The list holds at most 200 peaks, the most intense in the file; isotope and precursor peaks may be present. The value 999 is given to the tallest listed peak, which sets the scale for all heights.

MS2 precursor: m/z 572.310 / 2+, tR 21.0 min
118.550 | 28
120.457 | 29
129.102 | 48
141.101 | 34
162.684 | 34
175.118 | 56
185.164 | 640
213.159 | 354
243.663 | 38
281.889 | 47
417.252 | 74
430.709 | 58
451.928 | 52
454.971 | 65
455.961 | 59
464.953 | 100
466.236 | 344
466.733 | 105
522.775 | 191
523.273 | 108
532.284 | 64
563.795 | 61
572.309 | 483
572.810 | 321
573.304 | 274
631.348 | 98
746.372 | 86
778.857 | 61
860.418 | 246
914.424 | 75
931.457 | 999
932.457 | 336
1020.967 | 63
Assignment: VIANDVDNKR, almost certain
PTMs: none; Theoretical neutral mass: 1142.6044 Da; Backbone bonds with an ion: 8 of 9; Protein match: RNA cytosine C(5)-methyltransferase NSUN2 (NSUN2, Q08J23); Position in protein: 211-220; Species: Homo sapiens; Neutral mass: 1142.605 Da; Stretches of unproven order: N8-K9
Fragment ions: 175.118 = y1, 185.164 = a2, 213.159 = b2, 417.252 = y3, 430.709 = y7 2+, 466.236 = y8 2+, 522.775 = y9 2+, 523.273 = y9 2+ isotope, 532.284 = y4, 563.795 = p-NH3 2+, 572.309 = p 2+, 572.810 = p 2+ isotope, 631.348 = y5, 746.372 = y6, 860.418 = y7, 914.424 = y8-NH3, 931.457 = y8, 932.457 = y8 isotope

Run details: The sample was taken from Homo sapiens. MS2 fragmentation method: HCD.